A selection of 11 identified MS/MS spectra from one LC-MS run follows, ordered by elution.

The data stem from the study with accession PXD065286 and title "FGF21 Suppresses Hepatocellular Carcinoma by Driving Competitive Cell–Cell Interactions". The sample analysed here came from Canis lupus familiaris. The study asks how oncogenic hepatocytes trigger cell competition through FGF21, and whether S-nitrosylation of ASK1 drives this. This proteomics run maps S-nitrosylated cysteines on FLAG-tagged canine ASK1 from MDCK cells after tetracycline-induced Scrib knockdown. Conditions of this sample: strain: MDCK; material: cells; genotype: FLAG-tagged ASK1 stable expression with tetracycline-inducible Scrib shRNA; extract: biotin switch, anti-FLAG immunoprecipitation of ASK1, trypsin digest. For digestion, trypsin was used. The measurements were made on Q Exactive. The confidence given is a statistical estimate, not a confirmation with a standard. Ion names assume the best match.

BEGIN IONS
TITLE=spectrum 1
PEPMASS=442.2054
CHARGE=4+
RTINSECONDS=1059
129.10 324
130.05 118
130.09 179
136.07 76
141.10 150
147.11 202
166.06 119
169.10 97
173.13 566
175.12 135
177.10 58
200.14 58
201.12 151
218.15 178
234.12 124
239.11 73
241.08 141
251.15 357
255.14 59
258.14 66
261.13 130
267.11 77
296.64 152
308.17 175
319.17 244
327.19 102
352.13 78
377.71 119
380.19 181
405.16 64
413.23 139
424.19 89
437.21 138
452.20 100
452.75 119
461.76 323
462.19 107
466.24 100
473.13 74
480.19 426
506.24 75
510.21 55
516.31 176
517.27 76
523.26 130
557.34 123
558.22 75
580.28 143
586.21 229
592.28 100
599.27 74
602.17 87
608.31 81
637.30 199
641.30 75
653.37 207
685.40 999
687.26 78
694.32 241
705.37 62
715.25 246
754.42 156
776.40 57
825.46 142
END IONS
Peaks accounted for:
147.11	y1
218.15	y2
516.31	y5
653.37	y6
327.19	y6++
754.42	y7
377.71	y7++
825.46	y8
413.23	y8++
461.76	y9++
308.17	y9+++
251.15	b2
380.19	b3
437.21	b4
586.21	b5
715.25	b6
129.10	y1-H2O
130.09	y1-NH3
200.14	y2-H2O
201.12	y2-NH3
452.75	y9-H2O++
517.27	y10-H2O++
558.22	a5
687.26	a6
424.19	ATHN internal
473.13	HEGC[+45.9877] internal
592.28	PATHNA internal
Peptide call: IHEGC[+45.9877]EEPATHNALAK
Conf.: 90%
From protein: Clathrin heavy chain (CLTC, A0A8C0MFZ6)
Neutral mass: 1764.792 Da
Probable co-eluting peptide: HGGGGGGFGGGGFGSR [z=3] - y1 175.12, y3 319.17, y4 466.24, b7 480.19, y5 523.26, y6 580.28, y7 637.30, y8 694.32

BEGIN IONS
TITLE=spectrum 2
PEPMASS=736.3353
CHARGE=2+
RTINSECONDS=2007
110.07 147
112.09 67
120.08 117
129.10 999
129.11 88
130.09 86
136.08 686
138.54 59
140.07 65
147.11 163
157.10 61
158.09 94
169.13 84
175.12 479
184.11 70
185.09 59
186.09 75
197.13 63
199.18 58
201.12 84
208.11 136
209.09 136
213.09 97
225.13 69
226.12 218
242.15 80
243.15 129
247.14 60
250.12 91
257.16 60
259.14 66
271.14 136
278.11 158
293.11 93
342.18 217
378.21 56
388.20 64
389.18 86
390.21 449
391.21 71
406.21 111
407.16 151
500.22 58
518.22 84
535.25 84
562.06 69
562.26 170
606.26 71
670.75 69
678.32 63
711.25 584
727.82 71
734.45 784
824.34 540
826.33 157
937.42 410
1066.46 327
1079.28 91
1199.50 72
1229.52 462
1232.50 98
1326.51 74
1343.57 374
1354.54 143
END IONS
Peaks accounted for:
175.12	y1
390.21	y3
562.26	y5
711.25	y6
824.34	y7
937.42	y8
1066.46	y9
1229.52	y10
1343.57	y11
243.15	b2
406.21	b3
535.25	b4
158.09	y1-NH3
259.14	y2-NH3
606.26	y10-H2O++
225.13	b2-H2O
226.12	b2-NH3
388.20	b3-H2O
389.18	b3-NH3
518.22	b4-NH3
378.21	a3
727.82	precursor-NH3++
250.12	NY-CO internal
278.11	NY internal
293.11	YE internal
407.16	NYE internal
112.09	R-NH3 immonium
136.08	Y immonium
Peptide call: KNYELLC[+45.9877]GDNTR
Conf.: 90%
From protein: Serotransferrin (TF, Q29443)
Neutral mass: 1470.656 Da

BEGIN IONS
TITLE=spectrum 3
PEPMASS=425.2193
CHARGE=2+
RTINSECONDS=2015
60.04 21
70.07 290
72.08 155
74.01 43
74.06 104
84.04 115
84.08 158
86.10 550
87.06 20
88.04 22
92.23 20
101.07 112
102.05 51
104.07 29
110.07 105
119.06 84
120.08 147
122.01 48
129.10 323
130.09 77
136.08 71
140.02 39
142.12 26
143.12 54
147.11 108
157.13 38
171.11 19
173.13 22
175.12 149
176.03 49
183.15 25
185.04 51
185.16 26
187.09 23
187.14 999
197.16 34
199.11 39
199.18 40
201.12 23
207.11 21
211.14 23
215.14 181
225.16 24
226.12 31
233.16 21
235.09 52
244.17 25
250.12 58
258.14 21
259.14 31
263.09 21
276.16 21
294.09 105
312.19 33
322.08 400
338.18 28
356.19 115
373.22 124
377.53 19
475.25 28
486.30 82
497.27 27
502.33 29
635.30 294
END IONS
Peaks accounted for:
175.12	y1
373.22	y3
486.30	y4
635.30	y5
215.14	b2
259.14	y2-NH3
356.19	y3-NH3
74.06	a1
187.14	a2
171.11	PT-CO internal
183.15	LP-CO internal
199.11	PT internal
211.14	LP internal
235.09	LC[+45.9877]-CO internal
263.09	LC[+45.9877] internal
312.19	LPT internal
70.07	P immonium
86.10	L/I immonium
Peptide call: TLC[+45.9877]LPTR
Conf.: 90%
Neutral mass: 848.424 Da

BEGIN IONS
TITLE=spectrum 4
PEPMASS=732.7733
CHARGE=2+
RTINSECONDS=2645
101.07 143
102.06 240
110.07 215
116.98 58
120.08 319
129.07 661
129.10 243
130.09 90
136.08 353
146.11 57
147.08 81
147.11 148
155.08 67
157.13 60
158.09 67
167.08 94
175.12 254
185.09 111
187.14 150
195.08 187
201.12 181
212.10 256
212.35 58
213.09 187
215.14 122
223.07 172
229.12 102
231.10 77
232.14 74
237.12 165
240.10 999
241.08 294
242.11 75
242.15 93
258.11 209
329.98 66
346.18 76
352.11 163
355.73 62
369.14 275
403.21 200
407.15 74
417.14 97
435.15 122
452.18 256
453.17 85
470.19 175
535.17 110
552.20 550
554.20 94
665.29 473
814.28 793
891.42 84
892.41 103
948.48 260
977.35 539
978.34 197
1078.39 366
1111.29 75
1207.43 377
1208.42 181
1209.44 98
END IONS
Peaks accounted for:
175.12	y1
232.14	y2
403.21	y4
552.20	y5
665.29	y6
814.28	y7
977.35	y8
1078.39	y9
1207.43	y10
258.11	b2
158.09	y1-NH3
535.17	y5-NH3
240.10	b2-H2O
241.08	b2-NH3
369.14	b3-H2O
470.19	b4-H2O
102.06	a1
213.09	ET-H2O internal
231.10	ET internal
101.07	Q immonium
136.08	Y immonium
Peptide call: EQETYC[+45.9877]IC[+45.9877]GNGR
Conf.: 90%
From protein: Alpha-2-macroglobulin (A2M, Q7SIH1)
Neutral mass: 1463.532 Da

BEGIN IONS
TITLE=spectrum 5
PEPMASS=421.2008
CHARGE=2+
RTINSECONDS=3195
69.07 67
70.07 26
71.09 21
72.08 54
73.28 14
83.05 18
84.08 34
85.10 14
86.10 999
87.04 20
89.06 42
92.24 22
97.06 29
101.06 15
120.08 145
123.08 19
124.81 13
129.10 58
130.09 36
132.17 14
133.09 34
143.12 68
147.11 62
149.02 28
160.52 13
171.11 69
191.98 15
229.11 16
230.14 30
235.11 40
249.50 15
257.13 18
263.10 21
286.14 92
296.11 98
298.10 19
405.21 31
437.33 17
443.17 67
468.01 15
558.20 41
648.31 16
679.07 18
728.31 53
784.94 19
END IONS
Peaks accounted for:
147.11	y1
296.11	y2
443.17	y3
558.20	y4
728.31	y6
171.11	b2
129.10	y1-H2O
130.09	y1-NH3
143.12	a2
229.11	LD internal
235.11	DF-CO internal
263.10	DF internal
286.14	GLD internal
84.08	K-NH3 immonium
86.10	L/I immonium
120.08	F immonium
Peptide call: IGLDFC[+45.9877]K
Conf.: 90%
Neutral mass: 840.387 Da

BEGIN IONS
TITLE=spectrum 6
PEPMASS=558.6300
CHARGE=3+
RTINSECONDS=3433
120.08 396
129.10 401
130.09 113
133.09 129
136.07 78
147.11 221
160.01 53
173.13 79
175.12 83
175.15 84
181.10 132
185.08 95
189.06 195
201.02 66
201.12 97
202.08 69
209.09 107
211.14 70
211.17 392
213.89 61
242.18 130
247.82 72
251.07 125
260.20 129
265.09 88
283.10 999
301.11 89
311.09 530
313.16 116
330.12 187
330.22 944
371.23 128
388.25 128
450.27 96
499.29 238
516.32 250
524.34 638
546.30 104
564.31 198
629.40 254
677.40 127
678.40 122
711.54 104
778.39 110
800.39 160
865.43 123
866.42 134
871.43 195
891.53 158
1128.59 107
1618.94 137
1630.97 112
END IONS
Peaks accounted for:
147.11	y1
260.20	y2
388.25	y3
516.32	y4
629.40	y5
778.39	y6
865.43	y7
129.10	y1-H2O
130.09	y1-NH3
242.18	y2-H2O
371.23	y3-NH3
499.29	y4-NH3
209.09	b2-H2O
450.27	b4-H2O
564.31	b5-H2O
677.40	b6-H2O
866.42	y7 13C
Peptide call: EPLKNLNSC[+45.9877]LQQLK
Conf.: 90%
From protein: Golgin A3 (GOLGA3, A0A8C0PBI3)
Neutral mass: 1672.868 Da

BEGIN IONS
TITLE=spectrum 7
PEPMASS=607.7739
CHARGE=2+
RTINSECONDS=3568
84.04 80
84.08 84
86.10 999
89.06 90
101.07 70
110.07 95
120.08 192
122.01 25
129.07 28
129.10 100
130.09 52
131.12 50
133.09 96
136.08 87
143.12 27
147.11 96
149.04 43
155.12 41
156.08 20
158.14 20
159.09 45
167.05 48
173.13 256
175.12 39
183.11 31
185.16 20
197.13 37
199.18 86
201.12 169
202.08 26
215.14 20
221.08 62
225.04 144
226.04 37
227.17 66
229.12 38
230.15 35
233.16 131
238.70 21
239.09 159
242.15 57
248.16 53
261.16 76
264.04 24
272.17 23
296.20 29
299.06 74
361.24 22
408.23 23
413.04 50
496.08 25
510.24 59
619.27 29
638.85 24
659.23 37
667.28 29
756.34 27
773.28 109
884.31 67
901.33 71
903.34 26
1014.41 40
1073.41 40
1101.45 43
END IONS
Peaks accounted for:
147.11	y1
248.16	y2
361.24	y3
510.24	y4
659.23	y5
773.28	y6
901.33	y7
1014.41	y8
1101.45	y9
201.12	b2
129.10	y1-H2O
130.09	y1-NH3
230.15	y2-H2O
884.31	y7-NH3
183.11	b2-H2O
296.20	b3-H2O
173.13	a2
197.13	LT-H2O internal
215.14	LT internal
242.15	LQ internal
264.04	NC[+45.9877] internal
413.04	NC[+45.9877]C[+45.9877] internal
84.04	Q-NH3 immonium
84.08	K-NH3 immonium
86.10	L/I immonium
101.07	Q immonium
Peptide call: LSLQNC[+45.9877]C[+45.9877]LTK
Conf.: 90%
From protein: Ribonuclease/angiogenin inhibitor 1 (RNH1, A0A8C0TL53)
Neutral mass: 1213.533 Da

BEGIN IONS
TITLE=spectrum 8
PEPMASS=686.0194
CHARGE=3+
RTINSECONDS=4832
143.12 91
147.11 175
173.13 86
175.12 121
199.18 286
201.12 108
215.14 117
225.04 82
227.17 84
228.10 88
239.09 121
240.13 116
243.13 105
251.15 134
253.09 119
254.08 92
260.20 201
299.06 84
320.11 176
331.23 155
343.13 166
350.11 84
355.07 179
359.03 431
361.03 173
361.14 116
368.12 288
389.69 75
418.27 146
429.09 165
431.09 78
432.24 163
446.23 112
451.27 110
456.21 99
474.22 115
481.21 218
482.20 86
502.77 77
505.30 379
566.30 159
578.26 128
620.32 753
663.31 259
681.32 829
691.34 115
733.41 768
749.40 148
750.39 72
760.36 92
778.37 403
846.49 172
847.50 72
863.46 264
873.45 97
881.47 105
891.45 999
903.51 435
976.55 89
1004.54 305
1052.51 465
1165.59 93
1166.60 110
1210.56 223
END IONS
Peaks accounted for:
147.11	y1
260.20	y2
331.23	y3
418.27	y4
505.30	y5
620.32	y6
733.41	y7
846.49	y8
903.51	y9
1052.51	y10
1165.59	y11
201.12	b2
451.27	b4
566.30	b5
681.32	b6
778.37	b7
389.69	b7++
891.45	b8
446.23	b8++
1004.54	b9
502.77	b9++
1210.56	b11
663.31	b6-H2O
760.36	b7-H2O
873.45	b8-H2O
173.13	a2
863.46	a8
976.55	a9
199.18	LL-CO internal
227.17	LL internal
251.15	LH internal
253.09	HD internal
320.11	LC[+45.9877]G internal
361.14	DSSA internal
368.12	HDD internal
Peptide call: SLLHDDPLLC[+45.9877]GLLDSSALK
Conf.: 90%
Neutral mass: 2055.036 Da

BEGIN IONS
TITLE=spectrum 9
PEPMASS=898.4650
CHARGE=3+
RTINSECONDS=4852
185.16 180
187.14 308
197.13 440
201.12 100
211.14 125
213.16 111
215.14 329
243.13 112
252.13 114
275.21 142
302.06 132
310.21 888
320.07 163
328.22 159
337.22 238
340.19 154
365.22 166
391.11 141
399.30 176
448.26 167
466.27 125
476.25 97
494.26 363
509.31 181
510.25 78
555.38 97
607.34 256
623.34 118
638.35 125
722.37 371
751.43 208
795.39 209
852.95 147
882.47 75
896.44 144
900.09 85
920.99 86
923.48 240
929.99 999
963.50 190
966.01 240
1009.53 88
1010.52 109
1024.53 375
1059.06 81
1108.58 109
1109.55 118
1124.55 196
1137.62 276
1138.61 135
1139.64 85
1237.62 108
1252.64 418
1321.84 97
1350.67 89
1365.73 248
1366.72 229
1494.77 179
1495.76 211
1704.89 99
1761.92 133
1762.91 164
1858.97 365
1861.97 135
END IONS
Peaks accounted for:
275.21	y2
509.31	y4
638.35	y5
751.43	y6
923.48	y8
1024.53	y9
1137.62	y10
1252.64	y11
1365.73	y12
1494.77	y13
1704.89	y15
852.95	y15++
1761.92	y16
1858.97	y17
929.99	y17++
215.14	b2
328.22	b3
920.99	y17-H2O++
197.13	b2-H2O
310.21	b3-H2O
187.14	a2
185.16	LV-CO internal
211.14	PL internal
213.16	LV internal
243.13	LE internal
252.13	PGP internal
340.19	PLE internal
365.22	PGPL internal
494.26	PGPLE internal
607.34	PGPLEL internal
1762.91	y16 13C
Peptide call: LTLVC[+45.9877]STAPGPLELDLTGDLESFKK
Conf.: 90%
Neutral mass: 2692.373 Da

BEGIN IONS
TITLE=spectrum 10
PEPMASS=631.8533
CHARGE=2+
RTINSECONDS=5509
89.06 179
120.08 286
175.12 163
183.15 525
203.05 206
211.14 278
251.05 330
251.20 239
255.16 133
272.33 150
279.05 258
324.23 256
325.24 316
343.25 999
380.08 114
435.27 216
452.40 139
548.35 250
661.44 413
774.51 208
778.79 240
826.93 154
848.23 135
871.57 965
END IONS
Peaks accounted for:
175.12	y1
435.27	y3
548.35	y4
661.44	y5
774.51	y6
871.57	y7
279.05	b2
251.05	a2
183.15	LP-CO internal
211.14	LP internal
324.23	LPL internal
120.08	F immonium
Peptide call: EC[+45.9877]LPLIIFLR
Conf.: 90%
Neutral mass: 1261.692 Da

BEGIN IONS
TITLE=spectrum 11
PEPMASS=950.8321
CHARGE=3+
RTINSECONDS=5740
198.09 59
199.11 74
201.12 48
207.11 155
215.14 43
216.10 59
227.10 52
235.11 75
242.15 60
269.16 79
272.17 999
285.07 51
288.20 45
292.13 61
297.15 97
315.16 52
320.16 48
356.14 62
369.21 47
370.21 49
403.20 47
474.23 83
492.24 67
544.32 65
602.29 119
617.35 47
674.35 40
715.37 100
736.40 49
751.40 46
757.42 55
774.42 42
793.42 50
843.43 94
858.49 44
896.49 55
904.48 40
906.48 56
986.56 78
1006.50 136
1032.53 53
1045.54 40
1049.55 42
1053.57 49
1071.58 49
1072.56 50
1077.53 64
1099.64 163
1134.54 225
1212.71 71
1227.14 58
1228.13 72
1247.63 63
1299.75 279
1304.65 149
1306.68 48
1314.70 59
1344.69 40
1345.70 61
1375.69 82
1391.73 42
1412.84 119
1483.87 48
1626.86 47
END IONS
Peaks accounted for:
272.17	y2
602.29	y5
715.37	y6
843.43	y7
1006.50	y8
1077.53	y9
1134.54	y10
1247.63	y11
1304.65	y12
1375.69	y13
216.10	b3
315.16	b4
1071.58	b12
198.09	b3-H2O
297.15	b4-H2O
736.40	b9-H2O
793.42	b10-H2O
1053.57	b12-H2O
1344.69	b15-H2O
201.12	SL internal
207.11	AY-CO internal
235.11	AY internal
242.15	QL internal
292.13	YQ internal
369.21	PSLA internal
492.24	YQLS internal
1345.70	b15-H2O 13C
Peptide call: AGSVPSLAAGLFFGSLAGLGAYQLSQDPR
Conf.: 90%
From protein: Transmembrane protein 14C (LOC478720, A0A8C0YZQ5)
Neutral mass: 2849.474 Da
Stretches of unproven order: A1-S3, P5-F12, F13-L16, S25-D27, P28-R29